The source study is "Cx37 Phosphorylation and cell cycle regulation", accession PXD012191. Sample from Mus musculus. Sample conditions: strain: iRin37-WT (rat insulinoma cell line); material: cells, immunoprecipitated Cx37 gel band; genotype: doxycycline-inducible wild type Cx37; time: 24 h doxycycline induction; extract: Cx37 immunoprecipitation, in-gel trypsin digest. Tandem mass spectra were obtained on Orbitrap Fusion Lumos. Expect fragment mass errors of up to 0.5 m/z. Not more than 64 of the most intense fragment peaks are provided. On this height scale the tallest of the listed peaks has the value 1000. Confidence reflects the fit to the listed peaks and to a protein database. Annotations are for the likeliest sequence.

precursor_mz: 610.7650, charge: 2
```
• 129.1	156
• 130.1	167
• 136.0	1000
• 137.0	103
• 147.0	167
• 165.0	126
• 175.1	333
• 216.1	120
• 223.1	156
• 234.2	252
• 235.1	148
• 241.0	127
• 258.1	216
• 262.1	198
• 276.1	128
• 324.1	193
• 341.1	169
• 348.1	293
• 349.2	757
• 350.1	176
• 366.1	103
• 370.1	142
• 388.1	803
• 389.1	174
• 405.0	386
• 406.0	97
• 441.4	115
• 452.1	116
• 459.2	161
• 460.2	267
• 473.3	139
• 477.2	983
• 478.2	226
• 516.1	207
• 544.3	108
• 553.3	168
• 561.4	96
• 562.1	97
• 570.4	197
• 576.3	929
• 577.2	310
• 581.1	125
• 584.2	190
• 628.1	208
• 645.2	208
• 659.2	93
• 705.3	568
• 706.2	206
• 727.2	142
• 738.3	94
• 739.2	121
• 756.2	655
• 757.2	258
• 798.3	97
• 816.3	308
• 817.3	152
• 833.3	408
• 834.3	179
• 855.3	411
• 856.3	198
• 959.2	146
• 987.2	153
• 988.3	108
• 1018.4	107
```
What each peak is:
y1: 175.1
b2-H2O: 223.1
b2: 241.0
y2: 262.1
y3: 349.2
y3 13C: 350.1
b3-H2O: 370.1
b3: 388.1
b3 13C: 389.1
y4-H2O: 459.2
y4: 477.2
y4 13C: 478.2
b4: 516.1
y5: 576.3
y5 13C: 577.2
b5-NH3: 628.1
b5: 645.2
y6: 705.3
y6 13C: 706.2
b6-NH3: 727.2
y7-NH3: 816.3
y7-NH3 13C: 817.3
y7: 833.3
y7 13C: 834.3
b8: 959.2
a9: 1018.4
Top hit: [Ammonia-loss]-QEM[Oxidation]QEVQSSR
Confidence: 0.99
Molecular formula: C47H77N15O21S; Calculated monoisotopic mass: 1219.5139 Da; Precursor mass error: +1.3 ppm; Intensity explained: 52%; From protein: Heterogeneous nuclear ribonucleoproteins A2/B1 (Hnrnpa2b1, O88569)